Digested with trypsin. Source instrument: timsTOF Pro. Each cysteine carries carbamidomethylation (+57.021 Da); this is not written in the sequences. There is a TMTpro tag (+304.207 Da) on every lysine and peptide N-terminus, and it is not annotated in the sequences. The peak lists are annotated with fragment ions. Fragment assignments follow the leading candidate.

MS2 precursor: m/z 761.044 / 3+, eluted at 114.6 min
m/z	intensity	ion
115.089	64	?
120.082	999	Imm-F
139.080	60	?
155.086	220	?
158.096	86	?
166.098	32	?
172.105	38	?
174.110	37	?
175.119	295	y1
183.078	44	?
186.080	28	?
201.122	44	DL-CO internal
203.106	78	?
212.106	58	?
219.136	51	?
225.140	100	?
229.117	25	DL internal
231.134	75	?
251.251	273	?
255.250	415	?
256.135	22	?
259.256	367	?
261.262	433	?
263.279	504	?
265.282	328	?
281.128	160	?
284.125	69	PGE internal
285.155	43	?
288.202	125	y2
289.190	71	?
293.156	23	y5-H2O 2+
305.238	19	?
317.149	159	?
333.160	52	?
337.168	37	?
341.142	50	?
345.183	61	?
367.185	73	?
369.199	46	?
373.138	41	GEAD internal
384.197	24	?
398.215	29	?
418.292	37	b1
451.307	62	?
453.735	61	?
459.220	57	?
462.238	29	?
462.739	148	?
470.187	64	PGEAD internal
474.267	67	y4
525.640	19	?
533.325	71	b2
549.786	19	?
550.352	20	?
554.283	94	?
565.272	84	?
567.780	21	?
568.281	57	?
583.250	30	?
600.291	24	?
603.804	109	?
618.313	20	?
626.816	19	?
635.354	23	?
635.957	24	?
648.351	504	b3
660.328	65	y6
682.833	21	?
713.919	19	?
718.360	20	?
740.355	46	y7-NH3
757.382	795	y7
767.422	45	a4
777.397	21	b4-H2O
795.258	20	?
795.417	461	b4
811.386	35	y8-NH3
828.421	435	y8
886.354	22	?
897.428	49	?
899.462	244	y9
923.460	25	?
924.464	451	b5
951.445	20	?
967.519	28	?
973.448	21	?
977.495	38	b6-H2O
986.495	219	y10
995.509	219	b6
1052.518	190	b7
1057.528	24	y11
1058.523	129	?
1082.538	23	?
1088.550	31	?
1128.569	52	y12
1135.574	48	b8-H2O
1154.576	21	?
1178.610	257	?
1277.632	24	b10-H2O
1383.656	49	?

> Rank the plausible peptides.
1. LDDFEAGTAASAAPGEADLR	0.99

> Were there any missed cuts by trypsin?
No missed cleavages.

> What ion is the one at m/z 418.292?
The m/z 418.292 peak is b1, meaning the first residue (L), charge 1+.